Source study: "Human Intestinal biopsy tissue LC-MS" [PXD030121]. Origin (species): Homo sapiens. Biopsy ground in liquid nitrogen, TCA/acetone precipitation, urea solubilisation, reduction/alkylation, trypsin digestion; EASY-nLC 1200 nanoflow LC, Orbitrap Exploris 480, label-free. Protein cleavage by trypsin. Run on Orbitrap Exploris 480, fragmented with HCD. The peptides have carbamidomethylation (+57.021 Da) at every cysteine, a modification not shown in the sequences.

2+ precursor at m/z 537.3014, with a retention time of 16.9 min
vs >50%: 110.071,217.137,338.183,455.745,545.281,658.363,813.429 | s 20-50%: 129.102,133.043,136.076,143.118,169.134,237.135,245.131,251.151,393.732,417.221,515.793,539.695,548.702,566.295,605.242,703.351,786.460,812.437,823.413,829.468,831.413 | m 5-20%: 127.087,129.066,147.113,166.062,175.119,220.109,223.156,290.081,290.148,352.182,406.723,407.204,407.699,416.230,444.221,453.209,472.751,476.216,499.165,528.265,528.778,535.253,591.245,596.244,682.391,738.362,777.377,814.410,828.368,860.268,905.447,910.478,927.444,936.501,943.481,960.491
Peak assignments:
m/z 175.119: y1
m/z 417.221: y3
m/z 545.281: y4
m/z 658.363: y5
m/z 829.468: y6
m/z 960.491: y7
m/z 245.131: b2
m/z 416.230: b3
m/z 812.437: y6-NH3
m/z 406.723: y6-NH3++
m/z 943.481: y7-NH3
m/z 217.137: a2
m/z 528.778: parent-NH3++
Peptide candidates:
#1 LMK(carb)LQNQR (90%)
Chemical formula: C44H80N16O13S
Calculated monoisotopic mass: 1072.5811 Da
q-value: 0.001
Protein match: Ferritin heavy chain (FTH1, P02794)
Location: 70-77
Residues the ladder does not order: N6-Q7